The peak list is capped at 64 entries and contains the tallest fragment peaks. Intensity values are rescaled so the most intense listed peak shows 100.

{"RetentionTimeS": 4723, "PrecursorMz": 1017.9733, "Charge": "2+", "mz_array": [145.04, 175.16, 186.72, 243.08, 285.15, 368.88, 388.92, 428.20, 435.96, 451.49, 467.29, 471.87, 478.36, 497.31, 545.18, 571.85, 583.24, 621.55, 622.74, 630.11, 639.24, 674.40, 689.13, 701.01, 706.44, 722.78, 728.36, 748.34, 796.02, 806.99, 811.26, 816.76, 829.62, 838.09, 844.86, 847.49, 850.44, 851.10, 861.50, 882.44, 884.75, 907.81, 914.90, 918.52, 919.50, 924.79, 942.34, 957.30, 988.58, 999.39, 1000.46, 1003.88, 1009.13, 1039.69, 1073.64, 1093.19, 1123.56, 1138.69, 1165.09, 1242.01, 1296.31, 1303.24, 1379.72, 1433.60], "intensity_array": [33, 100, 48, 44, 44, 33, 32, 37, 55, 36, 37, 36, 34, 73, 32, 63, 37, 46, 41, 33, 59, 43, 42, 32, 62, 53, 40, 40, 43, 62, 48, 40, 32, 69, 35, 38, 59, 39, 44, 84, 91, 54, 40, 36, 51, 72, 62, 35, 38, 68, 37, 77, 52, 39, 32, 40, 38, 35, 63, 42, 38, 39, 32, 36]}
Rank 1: VTIDDDGPGFPAGGDGLFER
Match confidence: 90%
Modifications: none
Elemental formula: C89H131N23O32
Monoisotopic mass: 2033.9330 Da
Error: -0.5 ppm
Bonds covered: 6 of 19
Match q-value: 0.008
Measured neutral mass: 2033.932 Da
Ion assignments: y1 at 175.16, y8 at 850.44, precursor-H2O 2+ at 1009.13, y5 at 621.55, y17 2+ at 861.50, y14 2+ at 689.13, y3 at 451.49

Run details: The sample analysed here came from Methylorubrum extorquens PA1. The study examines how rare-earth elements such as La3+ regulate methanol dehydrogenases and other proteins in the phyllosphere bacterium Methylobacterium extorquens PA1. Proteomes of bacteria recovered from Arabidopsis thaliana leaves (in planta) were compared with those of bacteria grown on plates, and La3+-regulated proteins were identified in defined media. Experimental condition: strain: PA1; material: bacterial cells. Proteolytic enzyme: trypsin. Measured on Orbitrap Fusion (HCD). Low-resolution MS/MS; allow 0.5 m/z on fragment masses.